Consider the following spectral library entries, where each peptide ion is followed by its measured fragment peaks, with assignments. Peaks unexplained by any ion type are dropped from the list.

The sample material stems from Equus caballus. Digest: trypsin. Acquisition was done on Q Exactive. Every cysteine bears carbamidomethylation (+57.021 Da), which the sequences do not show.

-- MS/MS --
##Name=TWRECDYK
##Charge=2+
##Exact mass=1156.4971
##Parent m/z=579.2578
[129.102,745] "y1-18"
[130.086,489] "y1-17"
[133.043,57] "imm C(cam)"
[136.076,640] "imm Y"
[147.113,680] "y1"
[159.092,69] "imm W"
[260.139,154] "a2"
[288.134,99] "b2"
[292.166,82] "y2-18"
[310.176,518] "y2"
[444.236,70] "b3"
[561.209,58] "int(RECD)"
[848.336,999] "b6"
[1011.398,61] "b7"
Reliability: firm